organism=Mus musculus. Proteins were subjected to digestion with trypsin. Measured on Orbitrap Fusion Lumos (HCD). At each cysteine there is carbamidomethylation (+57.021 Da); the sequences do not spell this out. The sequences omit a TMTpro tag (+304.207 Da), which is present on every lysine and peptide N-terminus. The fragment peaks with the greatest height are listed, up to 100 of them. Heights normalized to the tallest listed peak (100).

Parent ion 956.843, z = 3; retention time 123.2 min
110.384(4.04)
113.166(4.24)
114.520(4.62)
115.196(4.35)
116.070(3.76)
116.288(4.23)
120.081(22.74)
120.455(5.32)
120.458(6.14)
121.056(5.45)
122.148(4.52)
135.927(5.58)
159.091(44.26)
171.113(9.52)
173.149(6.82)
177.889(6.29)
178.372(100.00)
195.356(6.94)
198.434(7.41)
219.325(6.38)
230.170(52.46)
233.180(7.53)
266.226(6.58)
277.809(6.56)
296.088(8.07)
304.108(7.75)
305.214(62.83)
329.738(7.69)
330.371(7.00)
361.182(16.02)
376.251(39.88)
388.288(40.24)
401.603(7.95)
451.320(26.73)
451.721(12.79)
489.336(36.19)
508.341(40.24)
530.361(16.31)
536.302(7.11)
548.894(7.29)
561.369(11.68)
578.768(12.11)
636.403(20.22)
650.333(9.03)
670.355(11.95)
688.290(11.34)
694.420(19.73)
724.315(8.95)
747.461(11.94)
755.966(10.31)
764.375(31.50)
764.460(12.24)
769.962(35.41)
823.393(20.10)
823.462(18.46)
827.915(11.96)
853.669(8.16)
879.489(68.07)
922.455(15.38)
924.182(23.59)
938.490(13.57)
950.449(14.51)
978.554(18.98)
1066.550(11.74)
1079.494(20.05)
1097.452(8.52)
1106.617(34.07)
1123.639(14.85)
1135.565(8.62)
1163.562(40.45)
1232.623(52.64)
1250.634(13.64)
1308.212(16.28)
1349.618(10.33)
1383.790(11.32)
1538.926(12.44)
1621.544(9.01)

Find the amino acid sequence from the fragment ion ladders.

The precursor ion at m/z 956.843 carries charge 3+, so its neutral mass is 2867.507 Da.

y fragments, read from the C-terminus, starting with one water and one proton (19.018):
y1 451.320: +432.302 = K(+304.21)
y2 508.341: +57.021 = G
y3 694.420: +186.079 = W
y4 823.462: +129.042 = E
y5 938.490: +115.028 = D
y6 1066.550: +128.060 = Q
Remainder from the last y ion to MH+: 1801.96 = a gap, not read here

b series, read from the N-terminus, starting from a proton (1.007):
b1 376.251: +375.244 = A with the terminal +304.21
b2 489.336: +113.085 = L/I
b3 636.403: +147.067 = F
b4 764.460: +128.057 = Q
b5 879.489: +115.029 = D
b6 978.554: +99.065 = V
b7 1106.617: +128.063 = Q
b8 1538.926: +432.309 = K(+304.21)

The complement of y 1066.550 lies 264.05 from b 1538.926: a gap, not read here

These singly charged ions give only part of the sequence: ALFQDVQK[264.05]QDEWGK. Leu and Ile weigh the same, so both are written L.

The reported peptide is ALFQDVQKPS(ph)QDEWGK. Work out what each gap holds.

PS(ph) weighs 264.051, for the gap of 264.05.
Its calculated mass is 2867.504 Da, and the precursor gives 2867.507.

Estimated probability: 99%
Peak annotations: 120.08 is F immonium, 159.09 is W immonium, 305.21 is whole tag, 376.25 is b1, 451.32 is y1, 489.34 is b2, 508.34 is y2, 530.36 is int(KP), 561.37 is int(QK), 636.40 is b3, 694.42 is y3, 764.46 is b4, 769.96 is b8++, 823.46 is y4, 879.49 is b5, 924.18 is precursor-H3PO4+++, 938.49 is y5, 978.55 is b6, 1066.55 is y6, 1106.62 is b7, 1135.57 is y7-H3PO4, 1232.62 is y8-H3PO4, 1538.93 is b8